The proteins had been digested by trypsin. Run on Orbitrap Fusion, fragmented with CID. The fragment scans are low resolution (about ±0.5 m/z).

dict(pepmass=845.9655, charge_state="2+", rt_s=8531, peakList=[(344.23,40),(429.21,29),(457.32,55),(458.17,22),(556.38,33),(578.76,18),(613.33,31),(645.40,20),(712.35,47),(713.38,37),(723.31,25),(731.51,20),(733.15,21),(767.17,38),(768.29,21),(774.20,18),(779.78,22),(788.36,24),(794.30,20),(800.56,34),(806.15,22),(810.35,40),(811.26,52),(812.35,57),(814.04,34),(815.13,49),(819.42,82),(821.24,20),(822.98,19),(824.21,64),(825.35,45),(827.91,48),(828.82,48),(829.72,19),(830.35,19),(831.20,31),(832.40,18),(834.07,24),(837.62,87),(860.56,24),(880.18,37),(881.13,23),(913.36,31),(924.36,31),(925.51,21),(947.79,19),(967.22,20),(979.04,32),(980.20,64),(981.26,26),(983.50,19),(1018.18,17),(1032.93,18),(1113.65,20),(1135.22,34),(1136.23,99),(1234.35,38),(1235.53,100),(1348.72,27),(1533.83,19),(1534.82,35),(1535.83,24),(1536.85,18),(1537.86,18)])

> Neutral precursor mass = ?
Neutral mass: 1689.916 Da; formula: (m/z − 1.00728) × 2.

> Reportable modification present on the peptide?
Yes, the peptide has a TMT 6/10/11-plex tag on the N-terminus and carbamidomethylation on C9.

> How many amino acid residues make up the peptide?
It has 13 residues.

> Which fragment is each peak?
767.17 → y(6)
880.18 → y(7)
1135.22 → y(10)
1234.35 → y(11)
344.23 → b(1)
457.32 → b(2)
556.38 → b(3)
613.33 → b(4)
712.35 → b(5)
811.26 → b(6)
924.36 → b(7)
794.30 → b(6)-NH3
429.21 → a(2)
458.17 → b(2) isotope
768.29 → y(6) isotope
881.13 → y(7) isotope
925.51 → b(7) isotope

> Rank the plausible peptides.
(tmt)-NIVGVVLGC(cam)NNFR
Match confidence: 99%

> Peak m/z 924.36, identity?
m/z 924.36 is assigned as b(7), that is, the first 7 residues (NIVGVVL), charge 1+.